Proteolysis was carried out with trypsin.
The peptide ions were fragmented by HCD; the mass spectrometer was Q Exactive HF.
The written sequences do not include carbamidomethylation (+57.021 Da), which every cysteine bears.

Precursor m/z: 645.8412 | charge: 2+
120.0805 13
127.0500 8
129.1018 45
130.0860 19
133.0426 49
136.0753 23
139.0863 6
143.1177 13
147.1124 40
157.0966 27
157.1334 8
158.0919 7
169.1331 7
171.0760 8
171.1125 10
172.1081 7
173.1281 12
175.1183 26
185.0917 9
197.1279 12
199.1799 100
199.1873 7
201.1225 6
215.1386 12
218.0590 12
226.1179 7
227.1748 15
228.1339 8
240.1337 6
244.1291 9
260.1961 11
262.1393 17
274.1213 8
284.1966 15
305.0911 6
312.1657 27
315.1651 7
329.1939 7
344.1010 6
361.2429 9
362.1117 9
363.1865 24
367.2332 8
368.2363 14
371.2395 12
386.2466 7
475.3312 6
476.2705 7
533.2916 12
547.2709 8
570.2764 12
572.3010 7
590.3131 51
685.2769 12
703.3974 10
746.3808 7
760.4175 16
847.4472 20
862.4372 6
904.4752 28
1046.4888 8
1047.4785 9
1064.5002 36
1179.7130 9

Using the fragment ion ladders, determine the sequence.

Precursor at m/z 645.8412 and 2+, hence neutral mass 1289.668 Da.

Reading the y ions from the C-terminus, with water plus a proton (19.018) as the start:
y1 147.1124: +128.0946 = K
y2 262.1393: +115.0269 = D
y3 363.1865: +101.0472 = T
y4 476.2705: +113.0840 = L/I
y5 533.2916: +57.0211 = G
y6 590.3131: +57.0215 = G
y7 703.3974: +113.0843 = L/I
y8 760.4175: +57.0201 = G
y9 847.4472: +87.0297 = S
y10 904.4752: +57.0280 = G
y11 1064.5002: +160.0250 = C(+57.02)
From the end of the y ladder to the whole peptide (MH+): 226.17 = a mass that would fit L/I + L/I

From these steps alone: <gap 226.17>CGSGLGGLTDK. Any L could be I.

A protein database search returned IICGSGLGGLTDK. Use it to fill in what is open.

Gap 226.17 -> II (226.168)
Calculated mass 1289.665 Da; observed 1289.668 Da.

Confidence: very strong, 99%
Assigned peaks:
199.1799 a2+
590.3131 y6+
133.0426 Imm-C(cam)
129.1018 y1-H2O+
147.1124 y1+
1064.5002 y11+
904.4752 y10+
363.1865 y3+
847.4472 y9+
130.0860 y1-NH3+
262.1393 y2+
760.4175 y8+
227.1748 b2+
143.1177 int. GL-CO
215.1386 int. LT
533.2916 y5+
197.1279 int. LT-H2O
218.0590 int. CG
171.1125 int. GL
703.3974 y7+
1047.4785 y11-NH3+
244.1291 y2-H2O+
362.1117 int. CGSG
228.1339 int. GLG
1046.4888 y11-H2O+
274.1213 int. IC
315.1651 int. GSGL
476.2705 y4+
572.3010 y6-H2O+
305.0911 int. CGS